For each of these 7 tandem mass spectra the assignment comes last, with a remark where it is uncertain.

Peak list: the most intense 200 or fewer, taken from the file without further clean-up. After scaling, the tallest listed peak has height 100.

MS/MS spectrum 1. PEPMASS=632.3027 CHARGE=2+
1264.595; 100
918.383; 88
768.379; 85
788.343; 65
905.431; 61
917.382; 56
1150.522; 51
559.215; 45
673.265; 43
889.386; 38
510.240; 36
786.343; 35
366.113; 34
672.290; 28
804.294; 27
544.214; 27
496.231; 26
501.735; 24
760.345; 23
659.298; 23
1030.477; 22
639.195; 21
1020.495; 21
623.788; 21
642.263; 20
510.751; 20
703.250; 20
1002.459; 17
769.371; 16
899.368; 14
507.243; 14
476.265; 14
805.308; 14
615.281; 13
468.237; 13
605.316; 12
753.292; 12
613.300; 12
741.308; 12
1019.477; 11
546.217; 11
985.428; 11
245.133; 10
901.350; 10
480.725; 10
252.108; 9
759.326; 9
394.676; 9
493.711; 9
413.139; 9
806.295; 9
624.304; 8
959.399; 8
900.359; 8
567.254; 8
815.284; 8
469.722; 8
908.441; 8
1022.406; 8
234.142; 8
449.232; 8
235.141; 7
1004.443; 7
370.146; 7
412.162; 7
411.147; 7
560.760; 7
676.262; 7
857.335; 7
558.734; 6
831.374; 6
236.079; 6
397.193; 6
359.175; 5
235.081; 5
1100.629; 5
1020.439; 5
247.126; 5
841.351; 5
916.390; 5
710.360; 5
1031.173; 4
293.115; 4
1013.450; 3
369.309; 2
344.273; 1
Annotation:
y2 +SK	234.142
y4 +EI	476.265
y5 +E	605.316
y6 +Y	768.379
y7 +H	905.431
y8 +N	1019.477
y8++	510.240
y9 +M	1150.522
b2 +LM	245.133
b3 +N	359.175
b4 +H	496.231
b5 +Y	659.298
b6 +E	788.343
b6++	394.676
b7 +E	917.382
b8 +I	1030.477
y8-NH3	1002.459
y8-NH3++	501.735
y9-NH3++	567.254
b5-NH3	642.263
b7-H2O	899.368
b7-NH3	900.359
b8-NH3	1013.450
a4	468.237
a6	760.345
a7	889.386
parent-NH3++	623.788
int. NHYE	544.214
int. MNHY	546.217
int. HYEE	559.215
Best candidate: LMNHYEEISK
Match confidence: near certain, 99%
Precursor mass error: -4.5 ppm
Matched intensity: 49%
Backbone bonds with an ion: 8 of 9

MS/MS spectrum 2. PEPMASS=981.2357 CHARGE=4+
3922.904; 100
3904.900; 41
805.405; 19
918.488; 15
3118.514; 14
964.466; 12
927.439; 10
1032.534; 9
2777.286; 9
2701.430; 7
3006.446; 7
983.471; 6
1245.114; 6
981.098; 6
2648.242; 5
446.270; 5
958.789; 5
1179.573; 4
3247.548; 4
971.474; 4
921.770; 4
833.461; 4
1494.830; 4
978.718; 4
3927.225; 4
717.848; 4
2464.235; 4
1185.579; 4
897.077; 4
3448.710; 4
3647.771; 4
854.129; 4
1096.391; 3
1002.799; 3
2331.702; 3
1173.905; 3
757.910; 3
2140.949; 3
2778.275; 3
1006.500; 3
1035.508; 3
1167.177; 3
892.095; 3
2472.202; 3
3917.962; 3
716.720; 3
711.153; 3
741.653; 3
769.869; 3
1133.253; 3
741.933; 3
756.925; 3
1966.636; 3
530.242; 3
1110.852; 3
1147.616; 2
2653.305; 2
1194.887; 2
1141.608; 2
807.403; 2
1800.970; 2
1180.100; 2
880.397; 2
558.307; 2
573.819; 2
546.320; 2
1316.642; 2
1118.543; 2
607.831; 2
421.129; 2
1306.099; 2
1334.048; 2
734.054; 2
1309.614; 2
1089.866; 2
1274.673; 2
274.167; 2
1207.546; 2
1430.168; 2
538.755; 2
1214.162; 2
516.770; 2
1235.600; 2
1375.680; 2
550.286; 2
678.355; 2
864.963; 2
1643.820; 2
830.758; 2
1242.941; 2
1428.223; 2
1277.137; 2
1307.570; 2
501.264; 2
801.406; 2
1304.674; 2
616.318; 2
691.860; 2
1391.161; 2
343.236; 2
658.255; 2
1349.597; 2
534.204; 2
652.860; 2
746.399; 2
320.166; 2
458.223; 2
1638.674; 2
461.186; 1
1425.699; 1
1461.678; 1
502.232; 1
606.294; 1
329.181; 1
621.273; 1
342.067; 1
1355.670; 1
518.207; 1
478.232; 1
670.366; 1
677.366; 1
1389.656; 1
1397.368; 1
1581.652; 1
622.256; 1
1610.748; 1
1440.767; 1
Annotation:
y4	446.270
y5++ +T	274.167
y7 +EE	805.405
y8 +L	918.488
y9 +N	1032.534
y9++	516.770
y11 +EL	1274.673
y12++ +C(+57.02)	717.848
y23	2653.305
b5	622.256
b9++	530.242
b12++ +PIL	691.860
b15++ +LVA	833.461
b23	2648.242
b24 +E	2777.286
b22-H2O++	1235.600
b24 iso1	2778.275
Best candidate: (-17.03)-QMELHPDKPPILLVAGKDDM(+15.99)EMC(+57.02)ELNLEETGLTR
Match confidence: toss-up, 50%
Other candidates: (-17.03)-QMELHPDKPPILLVAGKDDMEM(+15.99)C(+57.02)ELNLEETGLTR (long shot, 35%)

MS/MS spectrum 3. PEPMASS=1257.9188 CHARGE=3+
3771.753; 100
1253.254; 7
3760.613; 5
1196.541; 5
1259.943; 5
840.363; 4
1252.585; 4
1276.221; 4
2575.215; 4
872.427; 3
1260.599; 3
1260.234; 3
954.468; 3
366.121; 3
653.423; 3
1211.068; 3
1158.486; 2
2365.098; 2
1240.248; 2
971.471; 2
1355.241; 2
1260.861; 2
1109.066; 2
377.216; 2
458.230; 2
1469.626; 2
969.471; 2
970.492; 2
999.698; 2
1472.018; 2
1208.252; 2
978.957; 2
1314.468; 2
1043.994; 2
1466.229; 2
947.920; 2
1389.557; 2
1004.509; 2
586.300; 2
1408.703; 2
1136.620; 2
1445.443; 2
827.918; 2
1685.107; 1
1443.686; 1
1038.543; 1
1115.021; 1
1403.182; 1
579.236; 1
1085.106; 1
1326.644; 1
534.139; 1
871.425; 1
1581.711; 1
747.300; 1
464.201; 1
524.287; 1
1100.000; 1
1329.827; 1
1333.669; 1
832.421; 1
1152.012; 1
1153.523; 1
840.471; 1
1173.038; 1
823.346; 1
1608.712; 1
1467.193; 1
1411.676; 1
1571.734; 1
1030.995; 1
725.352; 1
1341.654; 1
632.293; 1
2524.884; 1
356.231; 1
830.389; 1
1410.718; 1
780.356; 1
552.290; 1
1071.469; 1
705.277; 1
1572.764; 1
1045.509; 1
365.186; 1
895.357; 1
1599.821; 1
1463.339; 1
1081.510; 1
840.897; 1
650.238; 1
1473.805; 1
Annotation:
y6	725.352
y7 +D	840.363
y9 +QI	1081.510
y10 +D	1196.541
y20++	1152.012
b8	969.471
b11 +PQF	1341.654
b15++	871.425
b17++ +QS	978.957
b27++	1581.711
y7-NH3	823.346
b18-NH3++	1043.994
b20-NH3++	1173.038
Best candidate: NQIHLFSEPQFQGQSQSFEETIDQIDDSFQTK
Match confidence: very likely, 90%
Precursor mass error: +0.2 ppm
Matched intensity: 9%
Backbone bonds with an ion: 10 of 31

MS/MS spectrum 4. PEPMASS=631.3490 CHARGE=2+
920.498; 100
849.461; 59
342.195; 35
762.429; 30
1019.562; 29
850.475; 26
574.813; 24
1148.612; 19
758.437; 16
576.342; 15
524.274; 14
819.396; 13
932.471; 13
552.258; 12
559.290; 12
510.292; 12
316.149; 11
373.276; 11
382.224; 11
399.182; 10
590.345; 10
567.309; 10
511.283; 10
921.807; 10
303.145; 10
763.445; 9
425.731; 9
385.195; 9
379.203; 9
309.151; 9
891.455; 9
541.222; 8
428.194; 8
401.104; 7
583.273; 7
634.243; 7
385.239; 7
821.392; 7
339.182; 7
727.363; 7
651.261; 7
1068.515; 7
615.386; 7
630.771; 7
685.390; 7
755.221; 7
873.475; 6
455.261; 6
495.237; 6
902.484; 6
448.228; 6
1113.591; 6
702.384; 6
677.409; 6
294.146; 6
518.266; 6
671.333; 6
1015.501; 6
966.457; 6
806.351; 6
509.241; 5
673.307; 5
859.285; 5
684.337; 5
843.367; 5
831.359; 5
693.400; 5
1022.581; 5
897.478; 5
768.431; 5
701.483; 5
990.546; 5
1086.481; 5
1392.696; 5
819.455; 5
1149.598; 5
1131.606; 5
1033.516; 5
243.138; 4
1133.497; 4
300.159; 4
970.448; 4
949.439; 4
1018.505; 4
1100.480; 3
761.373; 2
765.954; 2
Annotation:
y3 +LC(+57.02)R	448.228
y6 +SVK	762.429
y7 +S	849.461
y8 +A	920.498
y9 +V	1019.562
y9++	510.292
y10 +E	1148.612
y10++	574.813
b2 +IE	243.138
y8-H2O	902.484
Best candidate: IEVASSVKLC(+57.02)R
Match confidence: near certain, 99%
Precursor mass error: -2.0 ppm
Matched intensity: 32%
Backbone bonds with an ion: 6 of 10

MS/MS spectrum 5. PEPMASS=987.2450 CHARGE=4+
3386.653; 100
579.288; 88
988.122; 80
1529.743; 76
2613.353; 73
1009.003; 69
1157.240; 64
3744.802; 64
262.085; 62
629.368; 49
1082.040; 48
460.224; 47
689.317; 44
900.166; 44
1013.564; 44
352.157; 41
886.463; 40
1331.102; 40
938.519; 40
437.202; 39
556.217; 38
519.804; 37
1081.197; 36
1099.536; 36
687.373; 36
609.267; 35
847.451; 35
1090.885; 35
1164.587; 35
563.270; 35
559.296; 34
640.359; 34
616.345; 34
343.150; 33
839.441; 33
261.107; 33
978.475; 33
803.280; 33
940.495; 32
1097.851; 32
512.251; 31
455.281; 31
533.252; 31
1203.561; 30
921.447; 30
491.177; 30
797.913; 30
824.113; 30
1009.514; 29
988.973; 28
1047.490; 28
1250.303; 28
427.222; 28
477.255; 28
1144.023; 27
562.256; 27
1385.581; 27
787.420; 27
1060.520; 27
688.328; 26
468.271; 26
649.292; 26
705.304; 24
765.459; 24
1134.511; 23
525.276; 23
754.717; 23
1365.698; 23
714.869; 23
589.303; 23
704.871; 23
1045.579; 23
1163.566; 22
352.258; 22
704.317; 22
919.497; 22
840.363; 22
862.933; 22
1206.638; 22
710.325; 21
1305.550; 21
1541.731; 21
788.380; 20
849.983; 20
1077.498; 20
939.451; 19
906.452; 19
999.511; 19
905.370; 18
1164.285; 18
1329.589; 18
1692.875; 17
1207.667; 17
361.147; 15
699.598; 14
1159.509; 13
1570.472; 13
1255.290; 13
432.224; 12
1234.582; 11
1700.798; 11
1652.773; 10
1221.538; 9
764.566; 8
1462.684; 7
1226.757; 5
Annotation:
y5	629.368
y8 +HTA	938.519
y14++	797.913
b3 +VTC(+57.02)	361.147
b4 +V	460.224
b5 +V	559.296
b8 +VDI	886.463
b13++	714.869
y15-NH3++	862.933
b3-H2O	343.150
b6-H2O	640.359
Best candidate: VTC(+57.02)VVVDISKDDPEVQFSWFVDDVEVHTAQTKPR
Match confidence: toss-up, 60%

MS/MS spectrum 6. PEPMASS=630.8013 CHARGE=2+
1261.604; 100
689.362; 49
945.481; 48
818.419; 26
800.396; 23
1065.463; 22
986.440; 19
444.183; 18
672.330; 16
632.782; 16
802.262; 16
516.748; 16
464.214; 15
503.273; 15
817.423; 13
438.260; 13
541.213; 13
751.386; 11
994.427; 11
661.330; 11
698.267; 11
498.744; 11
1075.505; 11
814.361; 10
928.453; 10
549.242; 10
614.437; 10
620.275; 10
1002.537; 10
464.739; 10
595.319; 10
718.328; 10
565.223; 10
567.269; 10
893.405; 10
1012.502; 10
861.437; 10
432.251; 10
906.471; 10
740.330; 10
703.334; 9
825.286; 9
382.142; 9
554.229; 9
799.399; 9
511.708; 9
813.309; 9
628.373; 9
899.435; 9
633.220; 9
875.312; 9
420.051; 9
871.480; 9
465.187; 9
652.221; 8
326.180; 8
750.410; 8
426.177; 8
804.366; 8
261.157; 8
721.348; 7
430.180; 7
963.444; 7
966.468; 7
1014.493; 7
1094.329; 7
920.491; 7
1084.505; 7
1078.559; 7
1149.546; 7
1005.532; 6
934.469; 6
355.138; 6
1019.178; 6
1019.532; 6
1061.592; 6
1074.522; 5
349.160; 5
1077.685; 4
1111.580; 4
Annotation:
y5	503.273
y6 +W	689.362
y7 +Q	817.423
y8 +Q	945.481
b3 +EWQ	444.183
y6-NH3	672.330
y7-H2O	799.399
y7-NH3	800.396
y8-NH3	928.453
b3-H2O	426.177
b4-H2O	554.229
Best candidate: EWQQWGGELK
Match confidence: very likely, 90%
Precursor mass error: -4.3 ppm
Matched intensity: 22%
Backbone bonds with an ion: 4 of 9

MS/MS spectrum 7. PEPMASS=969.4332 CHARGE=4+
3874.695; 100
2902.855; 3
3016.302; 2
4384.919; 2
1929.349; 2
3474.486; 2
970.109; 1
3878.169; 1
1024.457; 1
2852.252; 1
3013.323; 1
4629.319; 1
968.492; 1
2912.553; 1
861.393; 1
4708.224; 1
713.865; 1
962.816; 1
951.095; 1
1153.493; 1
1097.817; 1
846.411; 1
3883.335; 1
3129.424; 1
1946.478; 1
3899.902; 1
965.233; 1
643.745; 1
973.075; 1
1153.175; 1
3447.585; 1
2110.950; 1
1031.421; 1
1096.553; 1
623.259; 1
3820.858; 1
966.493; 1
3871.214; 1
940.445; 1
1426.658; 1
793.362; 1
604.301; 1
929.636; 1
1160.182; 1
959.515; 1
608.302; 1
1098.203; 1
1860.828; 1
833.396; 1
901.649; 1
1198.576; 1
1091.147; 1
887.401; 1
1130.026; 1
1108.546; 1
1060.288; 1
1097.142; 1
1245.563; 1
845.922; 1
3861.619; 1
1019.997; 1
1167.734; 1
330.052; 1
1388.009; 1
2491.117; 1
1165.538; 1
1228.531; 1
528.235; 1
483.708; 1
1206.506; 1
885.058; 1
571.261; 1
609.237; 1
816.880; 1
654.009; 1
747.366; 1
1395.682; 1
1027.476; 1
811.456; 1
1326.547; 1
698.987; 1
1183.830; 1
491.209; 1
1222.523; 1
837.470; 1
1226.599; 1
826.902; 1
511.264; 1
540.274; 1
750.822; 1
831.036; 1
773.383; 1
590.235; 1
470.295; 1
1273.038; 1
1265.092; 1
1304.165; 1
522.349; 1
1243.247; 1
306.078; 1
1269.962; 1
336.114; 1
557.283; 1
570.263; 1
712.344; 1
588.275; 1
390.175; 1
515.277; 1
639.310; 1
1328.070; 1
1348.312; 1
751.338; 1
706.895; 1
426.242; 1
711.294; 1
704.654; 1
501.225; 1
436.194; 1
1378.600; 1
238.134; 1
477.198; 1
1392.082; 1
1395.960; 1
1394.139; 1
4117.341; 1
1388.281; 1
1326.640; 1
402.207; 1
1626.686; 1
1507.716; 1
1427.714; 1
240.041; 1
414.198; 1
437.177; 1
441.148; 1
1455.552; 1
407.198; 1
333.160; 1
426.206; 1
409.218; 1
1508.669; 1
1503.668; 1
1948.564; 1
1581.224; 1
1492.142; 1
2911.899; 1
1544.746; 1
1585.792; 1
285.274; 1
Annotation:
y5	608.302
y7 +TH	846.411
y8 +I	959.515
y9 +H	1096.553
y17	2110.950
y20++ +DYT	1245.563
y21+++ +Y	885.058
y23+++ +PT	951.095
b5	588.275
b7 +C(+57.02)I	861.393
b8 +Y	1024.457
b12++	750.822
b16++	1031.421
y3-H2O	390.175
y9-NH3++	540.274
y10-H2O++	604.301
b5-H2O	570.263
b5-NH3	571.261
a7	833.396
parent	3874.695
Best candidate: TGDKWC(+57.02)IYPTYDYTHC(+57.02)LC(+57.02)DSIEHITHSLC(+57.02)TK
Match confidence: toss-up, 60%

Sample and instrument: The sample was obtained from Mus musculus. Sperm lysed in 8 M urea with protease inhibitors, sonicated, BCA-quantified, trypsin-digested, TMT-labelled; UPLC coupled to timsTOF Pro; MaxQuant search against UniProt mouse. Protein digestion was performed with trypsin. Which instrument? timsTOF Pro. Fragment peaks have been charge-reduced to 1+ wherever their charge could be determined.